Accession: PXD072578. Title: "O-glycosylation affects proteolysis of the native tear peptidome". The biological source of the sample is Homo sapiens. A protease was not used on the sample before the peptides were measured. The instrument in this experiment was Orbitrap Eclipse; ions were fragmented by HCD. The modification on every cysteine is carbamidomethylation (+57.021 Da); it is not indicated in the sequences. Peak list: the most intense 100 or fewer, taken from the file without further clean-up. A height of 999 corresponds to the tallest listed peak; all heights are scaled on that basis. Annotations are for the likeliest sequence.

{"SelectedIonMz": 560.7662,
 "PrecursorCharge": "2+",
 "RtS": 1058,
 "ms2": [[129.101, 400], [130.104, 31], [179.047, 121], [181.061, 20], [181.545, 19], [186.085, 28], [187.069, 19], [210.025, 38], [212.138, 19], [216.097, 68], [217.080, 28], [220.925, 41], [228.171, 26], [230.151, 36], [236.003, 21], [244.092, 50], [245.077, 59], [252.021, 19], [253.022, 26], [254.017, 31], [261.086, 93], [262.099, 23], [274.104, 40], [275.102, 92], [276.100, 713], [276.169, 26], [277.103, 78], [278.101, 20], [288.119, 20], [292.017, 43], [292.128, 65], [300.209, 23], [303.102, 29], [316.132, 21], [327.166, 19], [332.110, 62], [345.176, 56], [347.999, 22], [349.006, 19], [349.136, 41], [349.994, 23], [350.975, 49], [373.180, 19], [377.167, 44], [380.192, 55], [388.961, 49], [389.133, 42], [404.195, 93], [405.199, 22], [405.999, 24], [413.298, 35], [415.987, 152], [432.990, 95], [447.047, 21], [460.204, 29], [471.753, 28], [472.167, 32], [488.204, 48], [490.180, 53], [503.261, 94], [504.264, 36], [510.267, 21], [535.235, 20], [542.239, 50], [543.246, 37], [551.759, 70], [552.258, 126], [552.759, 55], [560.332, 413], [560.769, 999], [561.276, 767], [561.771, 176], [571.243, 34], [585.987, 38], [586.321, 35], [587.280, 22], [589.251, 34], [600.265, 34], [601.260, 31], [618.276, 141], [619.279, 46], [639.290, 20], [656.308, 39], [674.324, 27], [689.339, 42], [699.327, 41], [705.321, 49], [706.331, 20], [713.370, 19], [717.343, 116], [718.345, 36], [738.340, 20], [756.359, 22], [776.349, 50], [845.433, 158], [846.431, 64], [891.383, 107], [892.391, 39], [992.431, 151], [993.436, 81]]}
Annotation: y1 = 179.047, DA internal = 187.069, b2-H2O = 212.138, TD internal = 217.080, VK internal = 228.171, b2 = 230.151, DAS internal = 274.104, y2 = 276.100, y2 M+1 = 277.103, TDA internal = 288.119, b3-H2O = 327.166, b3 = 345.176, y3 = 404.195, y3 M+1 = 405.199, b9 2+ = 471.753, y9-NH3 2+ = 488.204, y4 = 503.261, y4 M+1 = 504.264, prec-H2O 2+ = 551.759, prec-NH3 2+ = 552.258, prec-NH3 2+ M+1 = 552.759, prec 2+ = 560.769, prec 2+ M+1 = 561.276, b6-H2O = 600.265, y5-NH3 = 601.260, b6 = 618.276, b6 M+1 = 619.279, b7-H2O = 699.327, y6 = 705.321, y6 M+1 = 706.331, b7 = 717.343, b7 M+1 = 718.345, y7 = 776.349, b8 = 845.433, b8 M+1 = 846.431, y8 = 891.383, y8 M+1 = 892.391, y9 = 992.431, y9 M+1 = 993.436
Possible sequences:
#1 KTDASDVKPC | 0.99
Modified residues: only the fixed ones; Elemental formula: C45H77N13O18S; Precursor mass error: -4.6 ppm; Bond coverage: 8 of 9; Organism: Homo sapiens; Measured neutral mass: 1119.518 Da